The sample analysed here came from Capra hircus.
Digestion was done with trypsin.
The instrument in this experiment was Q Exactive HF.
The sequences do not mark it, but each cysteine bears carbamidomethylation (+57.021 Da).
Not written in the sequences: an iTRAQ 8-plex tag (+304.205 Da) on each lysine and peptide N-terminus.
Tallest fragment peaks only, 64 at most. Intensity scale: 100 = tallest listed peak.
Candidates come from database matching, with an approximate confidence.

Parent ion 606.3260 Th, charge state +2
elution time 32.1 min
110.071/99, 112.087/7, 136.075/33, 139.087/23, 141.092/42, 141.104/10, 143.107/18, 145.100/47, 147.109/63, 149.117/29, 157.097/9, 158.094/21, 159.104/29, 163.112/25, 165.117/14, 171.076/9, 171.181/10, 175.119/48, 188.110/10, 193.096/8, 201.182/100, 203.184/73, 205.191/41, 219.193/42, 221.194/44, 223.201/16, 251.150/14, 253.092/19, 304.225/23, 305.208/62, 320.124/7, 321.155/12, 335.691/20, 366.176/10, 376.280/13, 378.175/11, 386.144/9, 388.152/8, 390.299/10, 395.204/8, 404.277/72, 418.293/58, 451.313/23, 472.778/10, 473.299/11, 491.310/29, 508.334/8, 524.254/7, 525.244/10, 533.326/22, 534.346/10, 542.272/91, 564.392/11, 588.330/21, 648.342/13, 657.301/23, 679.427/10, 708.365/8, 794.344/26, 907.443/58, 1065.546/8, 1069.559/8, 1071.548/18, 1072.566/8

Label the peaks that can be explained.
imm(H) 110.071, imm(R-NH3) 112.087, imm(Y) 136.075, y1-NH3 158.094, y1 175.119, int. DFG 320.124, y2-NH3 321.155, y3-NH3 378.175, a1 390.299, y3 395.204, b1 418.293, y4-NH3 525.244, y4 542.272, y5 657.301, y6 794.344

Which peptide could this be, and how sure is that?
1. LHDFGYR 0.98

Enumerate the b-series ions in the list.
b1.

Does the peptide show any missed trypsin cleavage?
Count: 0.

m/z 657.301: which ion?
m/z 657.301 = y5; the last 5 residues (DFGYR), charge 1+.

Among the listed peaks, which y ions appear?
y1, y3, y4, y5 and y6.